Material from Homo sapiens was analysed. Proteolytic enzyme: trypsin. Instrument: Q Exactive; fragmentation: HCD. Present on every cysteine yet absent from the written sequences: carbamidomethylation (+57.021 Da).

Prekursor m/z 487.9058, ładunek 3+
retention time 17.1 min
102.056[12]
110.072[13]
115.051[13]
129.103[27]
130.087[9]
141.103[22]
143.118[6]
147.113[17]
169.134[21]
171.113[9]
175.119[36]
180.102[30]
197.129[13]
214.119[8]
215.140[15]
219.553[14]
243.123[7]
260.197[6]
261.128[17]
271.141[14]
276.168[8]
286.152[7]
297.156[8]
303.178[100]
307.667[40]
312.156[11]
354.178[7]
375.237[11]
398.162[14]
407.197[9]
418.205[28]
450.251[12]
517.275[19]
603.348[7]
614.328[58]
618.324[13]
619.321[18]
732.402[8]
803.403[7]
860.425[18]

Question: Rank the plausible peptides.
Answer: LM[Oxidation]EK[GG]SEPVDQR
Chance of being right: 99%

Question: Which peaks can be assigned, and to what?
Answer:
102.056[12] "imm E"
110.072[13] "none"
115.051[13] "none"
129.103[27] "none"
130.087[9] "none"
141.103[22] "none"
143.118[6] "none"
147.113[17] "none"
169.134[21] "none"
171.113[9] "none"
175.119[36] "y1"
180.102[30] "none"
197.129[13] "b2-64"
214.119[8] "none"
215.140[15] "none"
219.553[14] "none"
243.123[7] "none"
260.197[6] "none"
261.128[17] "b2"
271.141[14] "none"
276.168[8] "none"
286.152[7] "y2-17"
297.156[8] "none"
303.178[100] "y2"
307.667[40] "y5^2+"
312.156[11] "int PVD"
354.178[7] "none"
375.237[11] "none"
398.162[14] "none"
407.197[9] "none"
418.205[28] "y3"
450.251[12] "none"
517.275[19] "y4"
603.348[7] "none"
614.328[58] "y5"
618.324[13] "none"
619.321[18] "none"
732.402[8] "none"
803.403[7] "none"
860.425[18] "none"

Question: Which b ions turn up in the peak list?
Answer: b2.